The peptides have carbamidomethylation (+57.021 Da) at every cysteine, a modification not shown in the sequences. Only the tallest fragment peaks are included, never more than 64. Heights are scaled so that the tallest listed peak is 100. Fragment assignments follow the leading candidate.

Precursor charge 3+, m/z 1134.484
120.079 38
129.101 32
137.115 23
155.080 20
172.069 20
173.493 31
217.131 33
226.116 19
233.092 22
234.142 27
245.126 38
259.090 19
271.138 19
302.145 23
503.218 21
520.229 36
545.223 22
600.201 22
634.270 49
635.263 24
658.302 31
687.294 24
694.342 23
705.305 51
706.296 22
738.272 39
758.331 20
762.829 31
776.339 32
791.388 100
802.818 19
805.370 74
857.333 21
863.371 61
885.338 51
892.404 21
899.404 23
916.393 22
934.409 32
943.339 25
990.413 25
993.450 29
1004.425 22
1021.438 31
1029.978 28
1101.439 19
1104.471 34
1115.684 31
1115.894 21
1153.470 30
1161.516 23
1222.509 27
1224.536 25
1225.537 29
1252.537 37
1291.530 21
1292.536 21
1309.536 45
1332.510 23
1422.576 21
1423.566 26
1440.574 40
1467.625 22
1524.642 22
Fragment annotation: 120.08 immonium F | 129.10 y1-18 | 155.08 internal GP | 172.07 internal NG | 217.13 internal PF-28 | 234.14 y2 | 245.13 internal PF | 302.15 internal GPF | 520.23 y5 | 545.22 b5 | 634.27 y6 | 658.30 b6 | 687.29 y7-18 | 705.31 y7 | 706.30 y7 13C | 758.33 y8-18 | 762.83 b14^2+ | 776.34 y8 | 805.37 b7 | 863.37 y9 | 892.40 b8 | 916.39 y10-18 | 934.41 y10 | 993.45 b9 | 1004.43 y11-17 | 1021.44 y11 | 1153.47 b10 | 1222.51 y13 | 1224.54 a11 | 1225.54 a11 13C | 1252.54 b11 | 1291.53 y14-98 | 1292.54 y14-98 13C | 1422.58 y15-98 | 1423.57 y15-98 13C | 1467.63 b13 | 1524.64 b14
Best match: RGSDELFSTCVTNGPFIMS(ph)SNSASAANGNDSK
Confidence: 0.55
Other contenders: RGSDELFSTCVT(ph)NGPFIMSSNSASAANGNDSK (0.30); RGSDELFSTCVTNGPFIMSS(ph)NSASAANGNDSK (0.10)
Localization is not certain.
Organism: Homo sapiens

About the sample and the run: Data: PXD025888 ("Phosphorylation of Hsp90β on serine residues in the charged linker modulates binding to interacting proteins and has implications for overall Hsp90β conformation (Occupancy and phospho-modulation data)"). Taxonomy: Homo sapiens. What were the spectra measured on? Orbitrap Fusion.